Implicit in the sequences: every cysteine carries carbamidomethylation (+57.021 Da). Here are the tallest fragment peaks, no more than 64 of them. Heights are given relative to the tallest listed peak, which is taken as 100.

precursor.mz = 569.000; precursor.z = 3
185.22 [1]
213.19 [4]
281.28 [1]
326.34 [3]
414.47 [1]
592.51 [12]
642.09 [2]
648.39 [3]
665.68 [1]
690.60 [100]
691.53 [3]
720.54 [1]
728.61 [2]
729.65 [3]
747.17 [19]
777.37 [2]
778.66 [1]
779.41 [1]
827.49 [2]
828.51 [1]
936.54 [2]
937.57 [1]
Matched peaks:
ion	m/z
b2	213.19
b3	326.34
y9²⁺	592.51
y11²⁺	690.60
b7-H2O	729.65
y12²⁺	747.17
Candidates, best first:
* VLIPVPQELYHLQR (prob. 0.90)
Mods: none; Monoisotopic mass: 1703.9723 Da; Intensity explained: 84%; Backbone bonds with an ion: 3 of 13; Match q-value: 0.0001; From protein: Hemolysin (B9G79_15215, A0A1Z3NBG8); Location: 93-106; Taxon: Bdellovibrio bacteriovorus; Residues whose order the peaks leave open: V1-L2, P4-V5, P6-R14

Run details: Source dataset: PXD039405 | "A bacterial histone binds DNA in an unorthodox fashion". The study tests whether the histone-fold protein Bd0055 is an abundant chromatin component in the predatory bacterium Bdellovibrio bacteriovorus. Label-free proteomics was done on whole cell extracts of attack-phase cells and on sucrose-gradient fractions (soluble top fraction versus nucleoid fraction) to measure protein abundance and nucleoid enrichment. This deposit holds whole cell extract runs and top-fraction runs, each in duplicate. Conditions of this sample: organism: Bdellovibrio bacteriovorus; material: cells; extract: sucrose gradient top fraction (soluble cytosolic proteins); method: LTQ Orbitrap Velos, CID, 120 min stepped gradient. The protein sample was treated with trypsin for digestion. The experiment used CID for fragmentation. Fragment tolerance: 0.5 m/z.